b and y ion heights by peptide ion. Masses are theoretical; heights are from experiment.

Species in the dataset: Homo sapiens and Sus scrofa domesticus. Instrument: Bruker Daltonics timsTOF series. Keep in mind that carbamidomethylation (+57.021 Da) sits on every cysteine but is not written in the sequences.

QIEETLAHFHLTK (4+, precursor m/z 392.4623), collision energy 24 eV
pico 248.160 intens. 26 <y2>
pico 249.655 intens. 65 <y4++>
pico 361.245 intens. 100 <y3>
pico 391.719 intens. 69 <y6++>
pico 427.238 intens. 90 <y7++>
pico 483.780 intens. 44 <y8++>
pico 498.303 intens. 63 <y4>
pico 500.235 intens. 36 <b4>
pico 534.303 intens. 91 <y9++>
pico 601.283 intens. 62 <b5>
pico 645.372 intens. 56 <y5>
pico 663.346 intens. 91 <y11++>
pico 782.431 intens. 32 <y6>
pico 853.468 intens. 37 <y7>

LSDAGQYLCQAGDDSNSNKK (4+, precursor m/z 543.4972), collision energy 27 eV
pico 444.209 intens. 100 <b5>
pico 454.209 intens. 48 <y8++>
pico 476.283 intens. 51 <y4>
pico 518.239 intens. 51 <y10++>
pico 572.267 intens. 44 <b6>
pico 582.268 intens. 55 <y11++>
pico 662.283 intens. 98 <y12++>
pico 677.358 intens. 48 <y6>
pico 718.825 intens. 58 <y13++>
pico 735.331 intens. 34 <b7>
pico 792.385 intens. 35 <y7>
pico 800.357 intens. 47 <y14++>
pico 848.415 intens. 34 <b8>
pico 892.897 intens. 33 <y16++>
pico 907.412 intens. 47 <y8>
pico 964.433 intens. 48 <y9>
pico 1035.470 intens. 37 <y10>

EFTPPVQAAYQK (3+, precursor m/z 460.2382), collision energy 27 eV
pico 255.140 intens. 71 <y4++>
pico 275.171 intens. 47 <y2>
pico 438.235 intens. 100 <y3>
pico 509.272 intens. 68 <y4>
pico 572.271 intens. 41 <b5>
pico 580.309 intens. 48 <y5>
pico 625.332 intens. 47 <y11++>
pico 671.340 intens. 71 <b6>
pico 708.367 intens. 48 <y6>
pico 799.398 intens. 40 <b7>
pico 807.436 intens. 36 <y7>
pico 904.489 intens. 89 <y8>

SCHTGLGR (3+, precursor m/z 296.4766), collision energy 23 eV
pico 232.140 intens. 37 <y2>
pico 320.680 intens. 57 <y6++>
pico 345.224 intens. 28 <y3>
pico 385.129 intens. 18 <b3>
pico 402.246 intens. 57 <y4>
pico 486.177 intens. 41 <b4>
pico 503.294 intens. 100 <y5>
pico 640.353 intens. 29 <y6>

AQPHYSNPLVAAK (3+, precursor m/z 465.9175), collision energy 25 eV
pico 289.187 intens. 87 <y3>
pico 388.255 intens. 44 <y4>
pico 501.340 intens. 62 <y5>
pico 597.278 intens. 55 <b5>
pico 598.392 intens. 28 <y6>
pico 598.825 intens. 100 <y11++>
pico 684.310 intens. 87 <b6>
pico 798.353 intens. 79 <b7>
pico 962.531 intens. 82 <y9>

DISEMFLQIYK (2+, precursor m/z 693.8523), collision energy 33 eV
pico 229.118 intens. 58 <b2>
pico 310.176 intens. 70 <y2>
pico 316.150 intens. 11 <b3>
pico 423.260 intens. 87 <y3>
pico 445.193 intens. 61 <b4>
pico 551.319 intens. 87 <y4>
pico 576.233 intens. 35 <b5>
pico 664.403 intens. 60 <y5>
pico 723.302 intens. 41 <b6>
pico 811.471 intens. 70 <y6>
pico 836.386 intens. 46 <b7>
pico 942.512 intens. 100 <y7>
pico 964.444 intens. 20 <b8>
pico 1071.554 intens. 64 <y8>
pico 1158.586 intens. 52 <y9>

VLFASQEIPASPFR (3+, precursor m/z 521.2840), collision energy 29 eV
pico 337.685 intens. 100 <y6++>
pico 360.228 intens. 72 <b3>
pico 419.240 intens. 48 <y3>
pico 431.265 intens. 68 <b4>
pico 506.272 intens. 43 <y4>
pico 518.297 intens. 48 <b5>
pico 577.309 intens. 20 <y5>
pico 646.356 intens. 43 <b6>
pico 674.362 intens. 61 <y6>
pico 675.346 intens. 42 <y12++>
pico 775.398 intens. 84 <b7>
pico 787.446 intens. 39 <y7>
pico 916.489 intens. 76 <y8>
pico 1044.547 intens. 7 <y9>